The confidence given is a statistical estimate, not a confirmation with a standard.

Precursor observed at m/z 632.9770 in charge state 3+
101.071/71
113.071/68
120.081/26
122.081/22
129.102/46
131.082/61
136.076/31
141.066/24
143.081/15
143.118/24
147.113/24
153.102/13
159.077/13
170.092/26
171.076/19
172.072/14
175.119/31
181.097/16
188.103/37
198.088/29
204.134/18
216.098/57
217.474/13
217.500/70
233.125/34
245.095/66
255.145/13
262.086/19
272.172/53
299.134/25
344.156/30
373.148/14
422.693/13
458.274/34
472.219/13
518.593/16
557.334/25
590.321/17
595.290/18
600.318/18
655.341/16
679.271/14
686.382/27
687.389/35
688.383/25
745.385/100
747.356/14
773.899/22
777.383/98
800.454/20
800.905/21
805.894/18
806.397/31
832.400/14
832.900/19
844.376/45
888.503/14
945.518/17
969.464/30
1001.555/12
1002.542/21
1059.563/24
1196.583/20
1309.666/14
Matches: {"[Carbamidomethyl]-TGQPM[Oxidation]INLYTDRETGK": "more likely than not, 80%"}
Precursor neutral mass: 1895.909 Da
Interpreted peaks:
* 101.071 = immonium Q
* 129.102 = y1-H2O
* 131.082 = a1
* 136.076 = immonium Y
* 147.113 = y1
* 159.077 = b1
* 188.103 = a2
* 198.088 = b2-H2O
* 204.134 = y2
* 216.098 = b2
* 344.156 = b3
* 472.219 = internal PM[Oxidation]IN
* 518.593 = y13+++
* 590.321 = y5
* 655.341 = y11++
* 745.385 = y13-CH4SO++
* 777.383 = y13++
* 806.397 = y7
* 832.400 = y14-H2O++
* 832.900 = y14-NH3++
* 969.464 = y8
* 1196.583 = y10
* 1309.666 = y11

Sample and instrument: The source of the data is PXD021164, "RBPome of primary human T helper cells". Derived from Homo sapiens. Protein digestion was performed with trypsin. MS2 spectra: HCD, acquired on Q Exactive HF.